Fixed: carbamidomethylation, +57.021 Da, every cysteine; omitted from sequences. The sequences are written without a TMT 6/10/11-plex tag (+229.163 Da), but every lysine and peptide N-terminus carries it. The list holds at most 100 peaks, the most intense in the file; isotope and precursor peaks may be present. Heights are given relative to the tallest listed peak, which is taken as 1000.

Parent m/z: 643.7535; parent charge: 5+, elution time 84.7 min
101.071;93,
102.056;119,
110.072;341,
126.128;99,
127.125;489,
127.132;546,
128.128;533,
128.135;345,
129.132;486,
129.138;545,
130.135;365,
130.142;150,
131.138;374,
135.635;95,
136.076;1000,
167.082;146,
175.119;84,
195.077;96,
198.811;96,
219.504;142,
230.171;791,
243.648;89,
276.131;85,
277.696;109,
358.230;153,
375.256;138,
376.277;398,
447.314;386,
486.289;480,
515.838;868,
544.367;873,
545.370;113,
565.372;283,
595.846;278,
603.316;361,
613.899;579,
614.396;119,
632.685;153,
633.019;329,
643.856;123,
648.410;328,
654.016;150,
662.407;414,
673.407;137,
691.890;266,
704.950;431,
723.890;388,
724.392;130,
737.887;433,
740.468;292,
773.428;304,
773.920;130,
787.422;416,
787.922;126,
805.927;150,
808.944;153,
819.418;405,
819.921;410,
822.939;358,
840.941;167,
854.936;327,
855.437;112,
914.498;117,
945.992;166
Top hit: QQPYQM[Oxidation]RPSLYALS[Phospho]PVKEPAK, 99%
Modifications: oxidation on M6 and phosphorylation on S14
Formula: C134[13C]12H236N32[15N]3O41PS
Precursor neutral mass: 3213.731 Da
Order not shown by the fragments: P3-L10, L13-S14
Labelled peaks:
Y immonium 136.076
y(3) 544.367
y(5)²⁺ 515.838
whole tag 230.171
y(7)²⁺ 613.899
tag reporter 127.132
tag reporter 129.138
tag reporter 128.128
tag reporter 127.125
tag reporter 129.132
b(2) 486.289
b(10)²⁺ 737.887
y(9)-H3PO4²⁺ 704.950
b(11)²⁺ iso1 819.921
b(11)²⁺ 819.418
y(1) 376.277
y(2) 447.314
tag reporter 131.138
tag reporter 130.135
tag reporter 128.135
y(8)-H3PO4²⁺ 648.410
b(12)²⁺ 854.936
y(10)-H3PO4²⁺ 740.468
y(6)²⁺ 565.372
b(14)-H3PO4²⁺ 945.992
b(1) 358.230
tag reporter 130.142
y(4) 673.407
E immonium 102.056
y(7)²⁺ iso1 614.396
y(3) iso1 545.370
b(12)²⁺ iso1 855.437
tag reporter 126.128
Q immonium 101.071

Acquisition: The sample was obtained from Mus musculus. Peptides were generated by digestion with trypsin. Tandem mass spectra were obtained by HCD.